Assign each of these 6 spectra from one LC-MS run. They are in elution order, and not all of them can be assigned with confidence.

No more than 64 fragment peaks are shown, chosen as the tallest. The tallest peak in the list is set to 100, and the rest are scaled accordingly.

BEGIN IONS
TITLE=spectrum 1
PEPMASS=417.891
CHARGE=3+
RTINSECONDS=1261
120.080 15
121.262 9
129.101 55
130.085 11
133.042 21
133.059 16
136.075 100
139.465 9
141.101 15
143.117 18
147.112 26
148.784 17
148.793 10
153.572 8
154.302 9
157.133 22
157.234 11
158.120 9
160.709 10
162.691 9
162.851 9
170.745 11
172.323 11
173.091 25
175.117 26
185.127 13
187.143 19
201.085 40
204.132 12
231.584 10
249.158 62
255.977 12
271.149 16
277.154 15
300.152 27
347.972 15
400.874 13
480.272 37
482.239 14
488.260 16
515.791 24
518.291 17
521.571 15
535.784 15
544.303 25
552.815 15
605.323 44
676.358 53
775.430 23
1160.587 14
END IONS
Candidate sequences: {"YLAEVASGE[Carbamidomethyl]KK": 0.40, "YLAEVASGEK[Carbamidomethyl]K": 0.35}
Too few site-determining ions to place the modification firmly.
Interpreted peaks, taking the likeliest candidate:
y1	147.112
y4	518.291
y5	605.323
y6	676.358
y7	775.430
y9²⁺	488.260
b2	277.154
y1-H2O	129.101
y1-NH3	130.085
a2	249.158
AEV internal	300.152
immonium Y	136.075

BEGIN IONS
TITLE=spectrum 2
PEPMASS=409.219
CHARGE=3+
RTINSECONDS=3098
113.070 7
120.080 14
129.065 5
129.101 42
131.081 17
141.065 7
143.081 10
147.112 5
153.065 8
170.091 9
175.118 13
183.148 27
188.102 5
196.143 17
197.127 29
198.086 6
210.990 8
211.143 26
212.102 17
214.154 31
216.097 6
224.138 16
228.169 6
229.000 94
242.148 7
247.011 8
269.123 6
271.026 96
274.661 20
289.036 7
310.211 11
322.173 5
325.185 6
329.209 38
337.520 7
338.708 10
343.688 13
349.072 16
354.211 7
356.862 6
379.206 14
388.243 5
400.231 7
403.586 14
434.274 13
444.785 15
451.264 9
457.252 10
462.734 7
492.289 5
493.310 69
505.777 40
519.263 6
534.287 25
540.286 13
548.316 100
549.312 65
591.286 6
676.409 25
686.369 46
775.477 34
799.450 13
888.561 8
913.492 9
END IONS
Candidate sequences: {"[Carbamidomethyl]-TGPNLHGLFGR": 0.80}
Interpreted peaks:
y1	175.118
y3	379.206
y4	492.289
y5	549.312
y6	686.369
y6²⁺	343.688
y7	799.450
y7²⁺	400.231
y8	913.492
y8²⁺	457.252
y9²⁺	505.777
y9³⁺	337.520
y10²⁺	534.287
b2	216.097
b2-H2O	198.086
a1	131.081
a2	188.102
GPN internal	269.123
PNL internal	325.185
PNLHG internal	519.263
immonium F	120.080

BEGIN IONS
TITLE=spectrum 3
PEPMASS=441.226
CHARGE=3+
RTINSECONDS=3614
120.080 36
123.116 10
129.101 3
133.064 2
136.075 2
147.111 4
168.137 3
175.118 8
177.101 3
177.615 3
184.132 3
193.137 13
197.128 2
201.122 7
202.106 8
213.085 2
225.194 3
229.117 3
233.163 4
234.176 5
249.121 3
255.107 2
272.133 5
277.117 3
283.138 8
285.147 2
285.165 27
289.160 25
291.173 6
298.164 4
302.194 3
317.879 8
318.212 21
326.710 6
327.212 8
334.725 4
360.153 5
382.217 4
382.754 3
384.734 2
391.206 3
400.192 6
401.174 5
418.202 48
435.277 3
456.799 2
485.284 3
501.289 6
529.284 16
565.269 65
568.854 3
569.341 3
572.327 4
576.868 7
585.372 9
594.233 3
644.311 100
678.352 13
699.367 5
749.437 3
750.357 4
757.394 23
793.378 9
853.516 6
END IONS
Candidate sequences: {"[Carbamidomethyl]-RAPFDLFENR": 0.65}
Interpreted peaks:
y1	175.118
y2	289.160
y3	418.202
y4	565.269
y4²⁺	283.138
y5	678.352
y6	793.378
b2	285.165
b3	382.217
b4	529.284
b5	644.311
b6	757.394
y2-NH3	272.133
y3-H2O	400.192
y3-NH3	401.174
a4	501.289
DL-CO internal	201.122
DL internal	229.117
FE-CO internal	249.121
FE internal	277.117
PFD internal	360.153
immonium F	120.080

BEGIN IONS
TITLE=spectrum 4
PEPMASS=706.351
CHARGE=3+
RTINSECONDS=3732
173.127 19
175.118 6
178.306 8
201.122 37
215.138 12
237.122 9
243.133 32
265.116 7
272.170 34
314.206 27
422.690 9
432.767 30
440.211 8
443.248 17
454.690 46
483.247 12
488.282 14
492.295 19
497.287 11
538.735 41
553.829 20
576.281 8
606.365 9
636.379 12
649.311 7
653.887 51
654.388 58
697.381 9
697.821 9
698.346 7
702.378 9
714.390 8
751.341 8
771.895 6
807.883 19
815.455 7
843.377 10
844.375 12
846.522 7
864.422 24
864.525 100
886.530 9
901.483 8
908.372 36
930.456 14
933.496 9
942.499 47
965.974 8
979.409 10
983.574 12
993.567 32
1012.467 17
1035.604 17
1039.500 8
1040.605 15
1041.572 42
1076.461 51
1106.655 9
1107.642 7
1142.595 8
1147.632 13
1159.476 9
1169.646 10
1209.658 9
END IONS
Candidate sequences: no reliable match

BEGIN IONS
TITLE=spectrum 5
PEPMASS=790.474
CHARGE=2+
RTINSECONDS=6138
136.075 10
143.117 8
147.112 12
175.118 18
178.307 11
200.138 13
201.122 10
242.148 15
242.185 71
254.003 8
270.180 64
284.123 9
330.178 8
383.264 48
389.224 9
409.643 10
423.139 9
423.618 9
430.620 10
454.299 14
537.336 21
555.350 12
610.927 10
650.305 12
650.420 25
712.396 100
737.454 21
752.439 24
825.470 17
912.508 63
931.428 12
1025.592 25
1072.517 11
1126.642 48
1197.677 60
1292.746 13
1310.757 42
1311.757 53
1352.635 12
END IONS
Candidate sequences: {"[Carbamidomethyl]-VLLATLSIPITPER": 0.65}
Interpreted peaks:
y1	175.118
y6	712.396
y7	825.470
y8	912.508
y9	1025.592
y10	1126.642
y11	1197.677
y12	1310.757
b2	270.180
b3	383.264
b4	454.299
b5	555.350
y12-H2O	1292.746
b5-H2O	537.336
b6-H2O	650.420
b7-H2O	737.454
a2	242.185
LS internal	201.122
y12 13C	1311.757

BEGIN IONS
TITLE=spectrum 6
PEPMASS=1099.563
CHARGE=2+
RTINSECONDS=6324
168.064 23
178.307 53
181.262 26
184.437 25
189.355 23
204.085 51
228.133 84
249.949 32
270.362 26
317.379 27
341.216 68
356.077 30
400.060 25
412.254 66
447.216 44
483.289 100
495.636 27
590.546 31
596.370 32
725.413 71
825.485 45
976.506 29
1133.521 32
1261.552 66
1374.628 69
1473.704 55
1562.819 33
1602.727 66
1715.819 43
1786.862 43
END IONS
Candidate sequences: {"[Carbamidomethyl]-VAIAALEVLEEENLAENADK": 0.35}
Interpreted peaks:
y4	447.216
y11	1261.552
y12	1374.628
y13	1473.704
y14	1602.727
y15	1715.819
y16	1786.862
b2	228.133
b3	341.216
b4	412.254
b5	483.289
b6	596.370
b7	725.413

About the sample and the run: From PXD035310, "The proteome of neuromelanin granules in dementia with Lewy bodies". Sample from Homo sapiens. Proteins were digested with trypsin. Instrument and fragmentation method: Orbitrap Fusion Lumos, HCD.